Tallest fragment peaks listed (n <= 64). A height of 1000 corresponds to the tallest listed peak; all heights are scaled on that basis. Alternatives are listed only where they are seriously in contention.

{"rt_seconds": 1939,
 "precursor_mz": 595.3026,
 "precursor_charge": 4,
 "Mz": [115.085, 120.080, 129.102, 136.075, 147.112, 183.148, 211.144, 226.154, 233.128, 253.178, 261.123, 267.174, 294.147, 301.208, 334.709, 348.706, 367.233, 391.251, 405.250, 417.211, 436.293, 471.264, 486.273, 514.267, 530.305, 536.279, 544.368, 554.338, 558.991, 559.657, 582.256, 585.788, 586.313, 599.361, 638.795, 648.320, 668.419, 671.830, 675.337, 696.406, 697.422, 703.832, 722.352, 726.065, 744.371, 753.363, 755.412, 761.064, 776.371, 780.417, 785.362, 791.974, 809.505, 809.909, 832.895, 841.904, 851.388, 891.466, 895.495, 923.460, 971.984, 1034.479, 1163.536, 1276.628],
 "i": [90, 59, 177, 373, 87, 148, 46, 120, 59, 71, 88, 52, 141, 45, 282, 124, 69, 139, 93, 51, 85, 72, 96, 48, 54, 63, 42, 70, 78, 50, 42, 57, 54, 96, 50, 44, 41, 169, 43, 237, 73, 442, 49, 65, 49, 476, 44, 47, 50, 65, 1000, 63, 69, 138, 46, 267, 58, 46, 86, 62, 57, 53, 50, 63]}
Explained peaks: y1 147.112, y2 294.147, y4 536.279, y6 722.352, y7 851.388, y13²⁺ 703.832, y14²⁺ 785.362, y15²⁺ 841.904, y17³⁺ 648.320, y20³⁺ 761.064, b2 226.154, b4 436.293, b5²⁺ 267.174, b6 696.406, b6²⁺ 348.706, b7 809.505, b7²⁺ 405.250, y1-H2O 129.102, y13-CH4SO²⁺ 671.830, y14-CH4SO²⁺ 753.363, y14-H2O²⁺ 776.371, y15-CH4SO²⁺ 809.909, y15-H2O²⁺ 832.895, b14-H2O²⁺ 755.412, int. PI-CO 183.148, int. PI 211.144, int. PY-CO 233.128, int. PY 261.123, imm Y 136.075
Proposed sequence: PKPIPYIYGSRGPTEADELM(+15.99)K, 99%
Modified residues: oxidation on M20
Molecular formula: C107H168N26O33S
Calculated mass: 2377.1988 Da
Mass error: -7.3 ppm
Explained intensity: 66%
Cleavages seen: 12 of 20
Protein match: Glucose-6-phosphate 1-dehydrogenase (G6PD, P11413)
Protein positions: 477-497
Observed mass: 2377.181 Da

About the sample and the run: Derived from Homo sapiens. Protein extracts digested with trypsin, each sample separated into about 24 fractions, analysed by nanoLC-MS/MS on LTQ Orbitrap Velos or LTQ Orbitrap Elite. Enzyme used for proteolysis: trypsin. Fragmentation technique: HCD.